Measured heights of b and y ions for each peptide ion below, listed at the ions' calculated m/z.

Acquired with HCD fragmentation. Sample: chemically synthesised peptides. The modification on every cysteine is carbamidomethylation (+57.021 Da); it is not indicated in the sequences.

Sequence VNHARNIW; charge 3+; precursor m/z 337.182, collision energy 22
    (692.359, 0.420) b6
    (659.362, 0.150) y5
    (588.325, 0.030) y4
    (578.316, 0.020) b5
    (455.736, 0.730) y7++
    (432.224, 0.150) y3
    (422.215, 0.020) b4
    (403.225, 0.660) b7++
    (398.714, 0.170) y6++
    (351.178, 0.080) b3
    (346.683, 1.000) b6++
    (318.181, 0.020) y2
    (289.662, 0.090) b5++
    (214.119, 0.100) b2
    (205.097, 0.440) y1
    (176.092, 0.010) b3++

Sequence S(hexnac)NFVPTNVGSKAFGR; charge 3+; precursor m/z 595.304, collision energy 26
    (1232.675, 0.030) y12
    (1133.606, 0.720) y11
    (1036.553, 0.010) y10
    (821.463, 0.020) y8
    (722.394, 0.060) y7
    (690.375, 0.170) y13++
    (616.841, 0.220) y12++
    (567.307, 1.000) y11++
    (518.780, 0.010) y10++
    (450.246, 0.020) y4

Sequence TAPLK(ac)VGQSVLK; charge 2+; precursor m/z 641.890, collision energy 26
    (1110.688, 0.070) y10
    (1013.635, 0.020) y9
    (900.551, 0.070) y8
    (730.446, 0.080) y7
    (631.377, 0.070) y6
    (591.366, 0.020) y11++
    (555.848, 1.000) y10++
    (553.334, 0.020) b5
    (507.321, 0.010) y9++
    (260.197, 0.010) y2
    (173.092, 0.030) b2
    (147.113, 0.010) y1

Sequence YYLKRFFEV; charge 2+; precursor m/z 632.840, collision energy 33
    (1147.594, 0.056) b8
    (1101.609, 0.244) y8
    (1018.551, 0.067) b7
    (938.546, 1.000) y7
    (871.482, 0.033) b6
    (825.462, 0.567) y6
    (724.414, 0.067) b5
    (697.367, 0.222) y5
    (574.300, 0.067) b8++
    (551.308, 0.233) y8++
    (509.779, 0.022) b7++
    (469.777, 0.122) y7++
    (440.218, 0.022) b3
    (436.245, 0.011) b6++
    (413.235, 0.033) y6++
    (362.711, 0.011) b5++
    (327.134, 0.311) b2
    (247.129, 0.022) y2
    (118.086, 0.056) y1